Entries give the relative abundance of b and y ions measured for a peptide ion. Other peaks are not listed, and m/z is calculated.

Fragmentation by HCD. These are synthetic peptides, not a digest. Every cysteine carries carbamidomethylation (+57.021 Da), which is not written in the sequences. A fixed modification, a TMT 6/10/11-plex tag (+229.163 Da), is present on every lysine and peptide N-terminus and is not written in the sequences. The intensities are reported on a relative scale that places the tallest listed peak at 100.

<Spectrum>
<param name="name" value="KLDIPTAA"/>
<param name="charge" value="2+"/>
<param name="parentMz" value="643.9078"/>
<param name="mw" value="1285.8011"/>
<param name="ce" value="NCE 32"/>
<peaks>
<pt MZ="262.140" rel="8" annotation="y3"/>
<pt MZ="359.193" rel="58" annotation="y4"/>
<pt MZ="464.815" rel="100" annotation="b4++"/>
<pt MZ="472.277" rel="8" annotation="y5"/>
<pt MZ="513.342" rel="42" annotation="b5++"/>
<pt MZ="563.865" rel="77" annotation="b6++"/>
<pt MZ="587.428" rel="8" annotation="b1"/>
<pt MZ="599.384" rel="42" annotation="b7++"/>
<pt MZ="815.539" rel="46" annotation="b3"/>
<pt MZ="928.623" rel="27" annotation="b4"/>
</peaks>
</Spectrum>

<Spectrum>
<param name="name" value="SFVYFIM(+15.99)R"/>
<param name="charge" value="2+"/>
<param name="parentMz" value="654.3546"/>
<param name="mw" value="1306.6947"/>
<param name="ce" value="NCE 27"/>
<peaks>
<pt MZ="175.119" rel="100" annotation="y1"/>
<pt MZ="317.202" rel="31" annotation="b1"/>
<pt MZ="322.154" rel="5" annotation="y2"/>
<pt MZ="464.271" rel="17" annotation="b2"/>
<pt MZ="563.339" rel="22" annotation="b3"/>
<pt MZ="726.402" rel="30" annotation="b4"/>
<pt MZ="745.370" rel="10" annotation="y5"/>
<pt MZ="844.439" rel="9" annotation="y6"/>
<pt MZ="873.471" rel="30" annotation="b5"/>
<pt MZ="986.555" rel="24" annotation="b6"/>
<pt MZ="991.507" rel="8" annotation="y7"/>
<pt MZ="1133.590" rel="22" annotation="b7"/>
</peaks>
</Spectrum>

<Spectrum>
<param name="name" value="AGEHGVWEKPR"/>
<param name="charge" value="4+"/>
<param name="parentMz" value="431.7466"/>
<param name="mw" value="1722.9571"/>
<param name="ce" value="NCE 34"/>
<peaks>
<pt MZ="175.119" rel="7" annotation="y1"/>
<pt MZ="272.172" rel="8" annotation="y2"/>
<pt MZ="301.207" rel="5" annotation="b1"/>
<pt MZ="312.669" rel="63" annotation="b4++"/>
<pt MZ="315.218" rel="16" annotation="y3++"/>
<pt MZ="341.180" rel="58" annotation="b5++"/>
<pt MZ="358.229" rel="17" annotation="b2"/>
<pt MZ="379.740" rel="10" annotation="y4++"/>
<pt MZ="390.714" rel="9" annotation="b6++"/>
<pt MZ="413.238" rel="21" annotation="y8+++"/>
<pt MZ="472.779" rel="67" annotation="y5++"/>
<pt MZ="475.260" rel="2" annotation="y10+++"/>
<pt MZ="483.753" rel="2" annotation="b7++"/>
<pt MZ="484.938" rel="4" annotation="b9+++"/>
<pt MZ="487.271" rel="94" annotation="b3"/>
<pt MZ="517.289" rel="1" annotation="b10+++"/>
<pt MZ="522.314" rel="25" annotation="y6++"/>
<pt MZ="548.275" rel="2" annotation="b8++"/>
<pt MZ="550.824" rel="100" annotation="y7++"/>
<pt MZ="619.354" rel="5" annotation="y8++"/>
<pt MZ="624.330" rel="2" annotation="b4"/>
<pt MZ="629.430" rel="1" annotation="y3"/>
<pt MZ="681.352" rel="3" annotation="b5"/>
<pt MZ="712.386" rel="1" annotation="y10++"/>
<pt MZ="758.472" rel="1" annotation="y4"/>
<pt MZ="780.420" rel="1" annotation="b6"/>
</peaks>
</Spectrum>

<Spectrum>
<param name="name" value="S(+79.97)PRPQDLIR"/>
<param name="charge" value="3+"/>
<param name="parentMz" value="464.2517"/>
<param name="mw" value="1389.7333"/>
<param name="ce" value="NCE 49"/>
<peaks>
<pt MZ="175.119" rel="100" annotation="y1"/>
<pt MZ="288.203" rel="15" annotation="y2"/>
<pt MZ="325.665" rel="4" annotation="b3++"/>
<pt MZ="371.216" rel="5" annotation="y6++"/>
<pt MZ="397.169" rel="17" annotation="b1"/>
<pt MZ="401.287" rel="54" annotation="y3"/>
<pt MZ="449.267" rel="3" annotation="y7++"/>
<pt MZ="495.734" rel="1" annotation="b6++"/>
<pt MZ="497.793" rel="7" annotation="y8++"/>
<pt MZ="516.314" rel="16" annotation="y4"/>
<pt MZ="644.373" rel="10" annotation="y5"/>
<pt MZ="741.425" rel="41" annotation="y6"/>
</peaks>
</Spectrum>

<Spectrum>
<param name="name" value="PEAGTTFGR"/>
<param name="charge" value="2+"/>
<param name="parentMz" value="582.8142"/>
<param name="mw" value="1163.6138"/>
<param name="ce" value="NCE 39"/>
<peaks>
<pt MZ="175.119" rel="100" annotation="y1"/>
<pt MZ="232.140" rel="17" annotation="y2"/>
<pt MZ="327.223" rel="2" annotation="b1"/>
<pt MZ="379.209" rel="17" annotation="y3"/>
<pt MZ="456.266" rel="69" annotation="b2"/>
<pt MZ="480.257" rel="13" annotation="y4"/>
<pt MZ="527.303" rel="30" annotation="b3"/>
<pt MZ="581.304" rel="8" annotation="y5"/>
<pt MZ="584.324" rel="33" annotation="b4"/>
<pt MZ="638.326" rel="25" annotation="y6"/>
<pt MZ="685.372" rel="47" annotation="b5"/>
<pt MZ="709.363" rel="74" annotation="y7"/>
<pt MZ="786.419" rel="64" annotation="b6"/>
<pt MZ="838.405" rel="20" annotation="y8"/>
<pt MZ="933.488" rel="16" annotation="b7"/>
</peaks>
</Spectrum>

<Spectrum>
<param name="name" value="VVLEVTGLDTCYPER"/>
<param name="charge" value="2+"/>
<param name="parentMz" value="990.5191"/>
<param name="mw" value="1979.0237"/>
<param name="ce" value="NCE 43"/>
<peaks>
<pt MZ="175.119" rel="42" annotation="y1"/>
<pt MZ="329.239" rel="100" annotation="b1"/>
<pt MZ="401.214" rel="24" annotation="y3"/>
<pt MZ="428.307" rel="65" annotation="b2"/>
<pt MZ="541.391" rel="30" annotation="b3"/>
<pt MZ="564.278" rel="11" annotation="y4"/>
<pt MZ="670.434" rel="49" annotation="b4"/>
<pt MZ="724.308" rel="6" annotation="y5"/>
<pt MZ="769.502" rel="18" annotation="b5"/>
<pt MZ="825.356" rel="52" annotation="y6"/>
<pt MZ="870.550" rel="7" annotation="b6"/>
<pt MZ="927.571" rel="8" annotation="b7"/>
<pt MZ="940.383" rel="4" annotation="y7"/>
<pt MZ="1110.488" rel="6" annotation="y9"/>
<pt MZ="1155.682" rel="4" annotation="b9"/>
<pt MZ="1211.536" rel="6" annotation="y10"/>
<pt MZ="1310.604" rel="7" annotation="y11"/>
<pt MZ="1439.647" rel="5" annotation="y12"/>
<pt MZ="1552.731" rel="4" annotation="y13"/>
<pt MZ="1651.800" rel="3" annotation="y14"/>
</peaks>
</Spectrum>

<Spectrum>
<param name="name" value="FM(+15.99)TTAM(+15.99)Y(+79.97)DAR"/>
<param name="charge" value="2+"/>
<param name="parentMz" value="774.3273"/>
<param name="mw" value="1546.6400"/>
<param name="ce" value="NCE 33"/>
<peaks>
<pt MZ="175.119" rel="18" annotation="y1"/>
<pt MZ="246.156" rel="100" annotation="y2"/>
<pt MZ="361.183" rel="2" annotation="y3"/>
<pt MZ="377.239" rel="14" annotation="b1"/>
<pt MZ="524.274" rel="5" annotation="b2"/>
<pt MZ="604.213" rel="2" annotation="y4"/>
<pt MZ="625.322" rel="3" annotation="b3"/>
<pt MZ="726.369" rel="6" annotation="b4"/>
<pt MZ="797.406" rel="6" annotation="b5"/>
<pt MZ="822.285" rel="2" annotation="y6"/>
<pt MZ="923.333" rel="2" annotation="y7"/>
<pt MZ="944.442" rel="2" annotation="b6"/>
<pt MZ="1024.380" rel="2" annotation="y8"/>
<pt MZ="1171.416" rel="1" annotation="y9"/>
<pt MZ="1302.499" rel="7" annotation="b8"/>
</peaks>
</Spectrum>

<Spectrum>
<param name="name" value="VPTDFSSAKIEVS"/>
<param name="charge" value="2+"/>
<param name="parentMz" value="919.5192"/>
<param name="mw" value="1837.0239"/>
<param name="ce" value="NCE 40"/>
<peaks>
<pt MZ="329.239" rel="100" annotation="b1"/>
<pt MZ="426.291" rel="2" annotation="b2"/>
<pt MZ="527.339" rel="2" annotation="b3"/>
<pt MZ="642.366" rel="18" annotation="b4"/>
<pt MZ="696.400" rel="8" annotation="b9++"/>
<pt MZ="752.942" rel="2" annotation="b10++"/>
<pt MZ="789.434" rel="2" annotation="b5"/>
<pt MZ="804.503" rel="7" annotation="y5"/>
<pt MZ="817.464" rel="5" annotation="b11++"/>
<pt MZ="875.540" rel="5" annotation="y6"/>
<pt MZ="876.466" rel="2" annotation="b6"/>
<pt MZ="962.572" rel="5" annotation="y7"/>
<pt MZ="963.498" rel="3" annotation="b7"/>
<pt MZ="1034.536" rel="2" annotation="b8"/>
<pt MZ="1049.604" rel="3" annotation="y8"/>
<pt MZ="1196.672" rel="5" annotation="y9"/>
<pt MZ="1311.699" rel="1" annotation="y10"/>
<pt MZ="1509.800" rel="4" annotation="y12"/>
</peaks>
</Spectrum>

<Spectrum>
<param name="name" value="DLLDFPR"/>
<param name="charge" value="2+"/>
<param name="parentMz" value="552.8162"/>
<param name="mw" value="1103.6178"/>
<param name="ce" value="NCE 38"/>
<peaks>
<pt MZ="175.119" rel="40" annotation="y1"/>
<pt MZ="272.172" rel="16" annotation="y2"/>
<pt MZ="345.197" rel="25" annotation="b1"/>
<pt MZ="419.240" rel="100" annotation="y3"/>
<pt MZ="458.281" rel="14" annotation="b2"/>
<pt MZ="534.267" rel="2" annotation="y4"/>
<pt MZ="571.365" rel="9" annotation="b3"/>
<pt MZ="647.351" rel="2" annotation="y5"/>
<pt MZ="686.392" rel="61" annotation="b4"/>
<pt MZ="760.435" rel="9" annotation="y6"/>
<pt MZ="833.461" rel="7" annotation="b5"/>
<pt MZ="930.513" rel="1" annotation="b6"/>
</peaks>
</Spectrum>

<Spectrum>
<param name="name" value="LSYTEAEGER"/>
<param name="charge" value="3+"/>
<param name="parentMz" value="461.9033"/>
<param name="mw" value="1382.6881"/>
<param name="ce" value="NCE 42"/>
<peaks>
<pt MZ="175.119" rel="86" annotation="y1"/>
<pt MZ="181.095" rel="2" annotation="y3++"/>
<pt MZ="304.162" rel="5" annotation="y2"/>
<pt MZ="361.183" rel="70" annotation="y3"/>
<pt MZ="490.226" rel="30" annotation="y4"/>
<pt MZ="561.263" rel="100" annotation="y5"/>
<pt MZ="593.350" rel="11" annotation="b3"/>
<pt MZ="690.305" rel="29" annotation="y6"/>
<pt MZ="791.353" rel="17" annotation="y7"/>
</peaks>
</Spectrum>